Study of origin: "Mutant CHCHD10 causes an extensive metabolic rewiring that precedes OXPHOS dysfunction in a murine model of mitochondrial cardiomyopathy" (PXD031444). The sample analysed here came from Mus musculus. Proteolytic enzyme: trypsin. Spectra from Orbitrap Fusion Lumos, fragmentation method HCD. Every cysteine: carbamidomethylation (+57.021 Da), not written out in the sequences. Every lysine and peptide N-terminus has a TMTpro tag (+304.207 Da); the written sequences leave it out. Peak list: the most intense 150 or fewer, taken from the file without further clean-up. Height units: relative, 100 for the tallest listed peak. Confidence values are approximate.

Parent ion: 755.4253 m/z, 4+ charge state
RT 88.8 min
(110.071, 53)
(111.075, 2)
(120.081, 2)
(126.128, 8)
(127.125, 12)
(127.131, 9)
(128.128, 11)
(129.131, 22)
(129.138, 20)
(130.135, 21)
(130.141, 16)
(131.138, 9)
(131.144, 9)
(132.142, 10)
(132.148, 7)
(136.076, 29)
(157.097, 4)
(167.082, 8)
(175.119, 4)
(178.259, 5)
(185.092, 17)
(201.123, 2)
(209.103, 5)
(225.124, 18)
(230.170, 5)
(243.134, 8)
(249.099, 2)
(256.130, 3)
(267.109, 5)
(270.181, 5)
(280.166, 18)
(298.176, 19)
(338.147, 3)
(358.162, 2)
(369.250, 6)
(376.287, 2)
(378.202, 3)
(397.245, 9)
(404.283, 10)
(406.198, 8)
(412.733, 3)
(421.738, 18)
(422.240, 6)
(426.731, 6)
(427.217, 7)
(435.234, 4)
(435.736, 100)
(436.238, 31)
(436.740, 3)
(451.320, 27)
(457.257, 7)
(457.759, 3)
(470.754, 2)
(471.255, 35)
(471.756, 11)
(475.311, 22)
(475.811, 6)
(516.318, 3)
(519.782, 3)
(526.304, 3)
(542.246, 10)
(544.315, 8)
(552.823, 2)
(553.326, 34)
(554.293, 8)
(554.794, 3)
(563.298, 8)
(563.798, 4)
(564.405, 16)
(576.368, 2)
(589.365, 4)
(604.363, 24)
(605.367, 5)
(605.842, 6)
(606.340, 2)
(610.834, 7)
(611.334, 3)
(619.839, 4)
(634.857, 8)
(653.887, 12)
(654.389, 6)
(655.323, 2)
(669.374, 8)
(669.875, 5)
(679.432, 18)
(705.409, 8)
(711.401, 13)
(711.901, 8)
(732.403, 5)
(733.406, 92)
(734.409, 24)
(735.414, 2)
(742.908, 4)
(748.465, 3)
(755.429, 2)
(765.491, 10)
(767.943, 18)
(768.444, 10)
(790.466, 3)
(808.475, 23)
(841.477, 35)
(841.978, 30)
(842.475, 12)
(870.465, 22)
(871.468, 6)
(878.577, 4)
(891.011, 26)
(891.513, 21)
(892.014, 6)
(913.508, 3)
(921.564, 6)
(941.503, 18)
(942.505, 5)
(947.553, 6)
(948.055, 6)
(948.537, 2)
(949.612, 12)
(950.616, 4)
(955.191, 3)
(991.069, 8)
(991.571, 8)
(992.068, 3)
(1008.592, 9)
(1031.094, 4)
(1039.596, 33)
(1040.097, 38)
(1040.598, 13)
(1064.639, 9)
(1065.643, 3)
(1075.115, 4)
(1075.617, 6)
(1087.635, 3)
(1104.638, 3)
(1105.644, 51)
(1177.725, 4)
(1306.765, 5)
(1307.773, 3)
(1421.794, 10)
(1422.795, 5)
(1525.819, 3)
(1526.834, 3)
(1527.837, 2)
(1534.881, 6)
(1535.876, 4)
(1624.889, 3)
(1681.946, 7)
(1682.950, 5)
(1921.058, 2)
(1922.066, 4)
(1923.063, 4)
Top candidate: VAEEHAPSIVFIDEIDAIGTKR, 99%
PTMs: only the fixed ones
Calculated monoisotopic mass: 3017.6683 Da
Bond coverage: 18 of 21
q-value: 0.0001
Taxon: Mus musculus
Marked peaks: immonium H 110.07; immonium H M+1 111.08; immonium F 120.08; reporter 126.13; reporter 127.13; reporter 127.13; reporter 128.13; reporter 129.13; reporter 129.14; reporter 130.14; reporter 130.14; reporter 131.14; reporter 131.14; reporter 132.14; reporter 132.15; int. PS-CO 157.10; int. PS-H2O 167.08; y1 175.12; int. PS 185.09; int. SI 201.12; int. HA 209.10; int. EI-H2O 225.12; int. EI 243.13; int. EH-H2O 249.10; int. APS 256.13; int. EH 267.11; int. PSI-H2O 280.17; int. PSI 298.18; int. EHA 338.15; int. IDE 358.16; a1 376.29; int. PSIV 397.25; b1 404.28; b5-H2O++ 426.73; b5++ 435.74; b5++ M+1 436.24; b5++ M+2 436.74; b6++ 471.26; b6++ M+1 471.76; y6++ 475.31; y6++ M+1 475.81; b7++ 519.78; int. PSIVF 544.32; b8-H2O++ 554.29; b8-H2O++ M+1 554.79; b8++ 563.30; b8++ M+1 563.80; a3 576.37; y8++ 589.37; b3 604.36; b3 M+1 605.37; b9-H2O++ 610.83; b9-H2O++ M+1 611.33; b9++ 619.84; y9++ 653.89; y9++ M+1 654.39; b10++ 669.37; b10++ M+1 669.88; a4 705.41; y10++ 711.40; y10++ M+1 711.90; b4 733.41; b4 M+1 734.41; b4 M+2 735.41; b11++ 742.91; y4-NH3 748.47; precursor++++ 755.43; y4 765.49; y11++ 767.94; y11++ M+1 768.44; y12++ 841.48; y12++ M+1 841.98; a5 842.48; b5 870.47; b5 M+1 871.47; y5 878.58; y13++ 891.01; y13++ M+1 891.51; y13++ M+2 892.01; a6 913.51; b6 941.50; b6 M+1 942.51; y14++ 947.55; y14++ M+1 948.06; y6 949.61; y6 M+1 950.62; y15++ 991.07; y15++ M+1 991.57; y15++ M+2 992.07; y16++ 1039.60; y16++ M+1 1040.10; y16++ M+2 1040.60; y7 1064.64; y7 M+1 1065.64; y17++ 1075.12; y17++ M+1 1075.62; y8 1177.73; y9 1306.77; y9 M+1 1307.77; y10 1421.79; y10 M+1 1422.80; y11 1534.88; y11 M+1 1535.88; y12 1681.95; y12 M+1 1682.95